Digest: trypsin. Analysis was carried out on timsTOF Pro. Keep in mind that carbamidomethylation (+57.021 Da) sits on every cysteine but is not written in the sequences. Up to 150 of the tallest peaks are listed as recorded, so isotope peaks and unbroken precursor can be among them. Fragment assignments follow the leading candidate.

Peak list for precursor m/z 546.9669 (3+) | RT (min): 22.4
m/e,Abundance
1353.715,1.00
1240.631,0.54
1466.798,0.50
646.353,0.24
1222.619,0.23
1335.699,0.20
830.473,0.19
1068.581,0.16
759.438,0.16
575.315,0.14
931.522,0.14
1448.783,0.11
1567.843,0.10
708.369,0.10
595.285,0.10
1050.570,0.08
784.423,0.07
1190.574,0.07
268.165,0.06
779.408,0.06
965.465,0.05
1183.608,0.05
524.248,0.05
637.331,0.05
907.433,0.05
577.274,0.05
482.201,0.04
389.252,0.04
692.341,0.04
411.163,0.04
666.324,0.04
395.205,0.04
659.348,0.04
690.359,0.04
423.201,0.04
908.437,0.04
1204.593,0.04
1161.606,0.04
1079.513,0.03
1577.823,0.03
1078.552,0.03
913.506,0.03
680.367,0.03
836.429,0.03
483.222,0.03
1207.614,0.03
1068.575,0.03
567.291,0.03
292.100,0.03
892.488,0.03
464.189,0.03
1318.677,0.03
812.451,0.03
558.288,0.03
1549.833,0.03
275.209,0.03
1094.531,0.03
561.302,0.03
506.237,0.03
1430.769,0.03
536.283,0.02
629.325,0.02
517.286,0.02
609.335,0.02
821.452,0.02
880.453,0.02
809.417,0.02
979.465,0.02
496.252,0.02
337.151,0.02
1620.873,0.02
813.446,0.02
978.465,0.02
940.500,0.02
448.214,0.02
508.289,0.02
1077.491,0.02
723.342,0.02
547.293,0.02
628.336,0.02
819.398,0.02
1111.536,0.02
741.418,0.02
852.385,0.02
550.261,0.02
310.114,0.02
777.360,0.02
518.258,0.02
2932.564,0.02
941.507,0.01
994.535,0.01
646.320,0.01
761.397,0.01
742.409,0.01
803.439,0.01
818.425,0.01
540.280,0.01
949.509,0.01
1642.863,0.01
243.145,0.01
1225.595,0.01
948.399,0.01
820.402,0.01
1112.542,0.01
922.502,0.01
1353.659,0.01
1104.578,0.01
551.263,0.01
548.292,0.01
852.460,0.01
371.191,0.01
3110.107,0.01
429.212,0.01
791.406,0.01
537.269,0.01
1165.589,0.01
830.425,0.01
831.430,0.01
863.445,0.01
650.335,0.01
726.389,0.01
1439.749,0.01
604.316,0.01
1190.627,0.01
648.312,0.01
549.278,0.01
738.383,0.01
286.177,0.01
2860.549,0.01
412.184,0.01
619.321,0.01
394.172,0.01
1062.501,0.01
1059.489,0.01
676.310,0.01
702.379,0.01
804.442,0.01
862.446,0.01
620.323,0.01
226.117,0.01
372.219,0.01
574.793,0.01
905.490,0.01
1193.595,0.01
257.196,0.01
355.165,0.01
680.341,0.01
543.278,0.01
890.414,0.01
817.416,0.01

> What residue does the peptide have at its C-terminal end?
The residue is lysine (K).

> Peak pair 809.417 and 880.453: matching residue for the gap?
The separation is 71.036, consistent with alanine (A) at residue mass 71.037.

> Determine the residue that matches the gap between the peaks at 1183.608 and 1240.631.
A difference of 57.023 is observed; it matches glycine (G), residue mass 57.021.

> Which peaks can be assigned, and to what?
275.21 (y2+ +KK), 389.25 (y3+ +N), 575.32 (y5+ +GE), 646.35 (y6+ +A), 759.44 (y7+ +L), 830.47 (y8+ +A), 931.52 (y9+ +T), 1068.58 (y10+ +H), 1183.61 (y11+ +D), 1240.63 (y12+ +G), 1353.72 (y13+ +L), 1466.80 (y14+ +I), 1567.84 (y15+ +T), 784.42 (y15++), 286.18 (b3+ +ATI), 708.37 (b7+), 809.42 (b8+ +T), 880.45 (b9+ +A), 561.30 (b12++ +LAG), 257.20 (y2-H2O+), 558.29 (y5-NH3+), 628.34 (y6-H2O+), 629.33 (y6-NH3+), 742.41 (y7-NH3+), 913.51 (y9-H2O+), 1050.57 (y10-H2O+), 1165.59 (y11-H2O+), 1222.62 (y12-H2O+), 1335.70 (y13-H2O+), 1448.78 (y14-H2O+), 1549.83 (y15-H2O+), 268.17 (b3-H2O+), 690.36 (b7-H2O+), 791.41 (b8-H2O+), 862.45 (b9-H2O+), 738.38 (b15-NH3++), 852.46 (a9+), 243.15 (NK internal), 310.11 (GDH internal), 371.19 (LAGE internal), 411.16 (GDHT internal), 423.20 (LGDH internal), 429.21 (GENK internal)

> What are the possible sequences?
ATILGDHTALAGENKK
Confidence in the match: 99%
Further peaks fit a co-eluting peptide: IASQMISEGR (2+, m/z 546.28): 448.21 (y4+), 692.34 (y6+), 820.40 (y7+), 907.43 (y8+), 978.47 (y9+)